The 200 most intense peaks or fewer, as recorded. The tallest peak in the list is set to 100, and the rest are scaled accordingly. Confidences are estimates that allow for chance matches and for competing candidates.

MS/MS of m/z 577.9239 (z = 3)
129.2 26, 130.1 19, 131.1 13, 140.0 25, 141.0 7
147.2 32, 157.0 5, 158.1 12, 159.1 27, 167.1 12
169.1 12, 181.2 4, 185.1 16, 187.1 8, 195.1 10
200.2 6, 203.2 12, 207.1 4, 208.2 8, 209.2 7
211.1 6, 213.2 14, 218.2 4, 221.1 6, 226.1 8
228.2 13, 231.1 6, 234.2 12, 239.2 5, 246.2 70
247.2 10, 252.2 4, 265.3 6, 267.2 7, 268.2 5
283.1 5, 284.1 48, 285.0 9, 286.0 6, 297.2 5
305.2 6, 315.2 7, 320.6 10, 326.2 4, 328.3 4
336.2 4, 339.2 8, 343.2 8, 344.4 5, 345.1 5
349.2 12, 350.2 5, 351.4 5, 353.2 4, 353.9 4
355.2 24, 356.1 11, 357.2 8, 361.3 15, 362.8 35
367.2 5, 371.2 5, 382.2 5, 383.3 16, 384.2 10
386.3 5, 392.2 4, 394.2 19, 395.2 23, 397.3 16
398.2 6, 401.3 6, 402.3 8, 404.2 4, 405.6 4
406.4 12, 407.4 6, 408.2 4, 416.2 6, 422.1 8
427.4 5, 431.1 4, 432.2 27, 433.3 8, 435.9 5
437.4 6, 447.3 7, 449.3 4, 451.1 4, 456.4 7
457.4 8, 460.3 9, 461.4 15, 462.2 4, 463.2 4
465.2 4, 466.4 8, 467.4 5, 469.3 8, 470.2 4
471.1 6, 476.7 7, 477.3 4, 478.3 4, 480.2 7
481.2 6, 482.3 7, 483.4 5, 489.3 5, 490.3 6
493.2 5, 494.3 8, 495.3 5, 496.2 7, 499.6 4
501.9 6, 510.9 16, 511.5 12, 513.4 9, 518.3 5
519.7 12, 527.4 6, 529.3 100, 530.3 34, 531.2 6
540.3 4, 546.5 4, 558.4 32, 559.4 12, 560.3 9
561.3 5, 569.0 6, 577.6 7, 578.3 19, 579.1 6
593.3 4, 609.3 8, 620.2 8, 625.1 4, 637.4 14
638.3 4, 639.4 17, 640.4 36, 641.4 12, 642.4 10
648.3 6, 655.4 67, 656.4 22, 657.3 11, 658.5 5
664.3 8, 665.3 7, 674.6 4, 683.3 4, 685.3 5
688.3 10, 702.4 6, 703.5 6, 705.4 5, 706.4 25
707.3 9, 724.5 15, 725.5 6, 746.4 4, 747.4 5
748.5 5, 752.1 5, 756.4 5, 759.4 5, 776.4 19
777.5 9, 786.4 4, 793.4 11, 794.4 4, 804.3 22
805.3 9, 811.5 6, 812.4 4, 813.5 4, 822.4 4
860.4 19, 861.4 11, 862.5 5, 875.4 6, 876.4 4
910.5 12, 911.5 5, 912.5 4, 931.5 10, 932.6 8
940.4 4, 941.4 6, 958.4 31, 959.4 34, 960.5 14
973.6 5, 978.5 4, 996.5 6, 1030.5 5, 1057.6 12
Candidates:
* ETGTEHS[Phospho]PGVQPADVK [65%]
* ETGT[Phospho]EHSPGVQPADVK [20%]
* ET[Phospho]GTEHSPGVQPADVK [10%]
Protein match: Mth938 domain-containing protein (Aamdc, Q8R0P4); Position in protein: 40-55
Assigned peaks (best match):
147.2  y1
203.2  a2
228.2  y2-H2O
231.1  b2
246.2  y2
361.3  y3
362.8  b7-H3PO4++
432.2  y4
433.3  y4 isotope
460.3  b8++
518.3  b5
529.3  y5
530.3  y5 isotope
637.4  b13-H3PO4++ or b6-H2O
639.4  y6-H2O
655.4  b6
656.4  b6 isotope
657.3  y6
658.5  y6 isotope
804.3  b7-H2O
805.3  b7-H2O isotope
813.5  y8
822.4  b7
910.5  y9
911.5  y9 isotope

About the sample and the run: This one is from Mus musculus. The peptides were measured on Orbitrap Fusion Lumos. Fragment masses are of low resolution, good to about 0.5 m/z.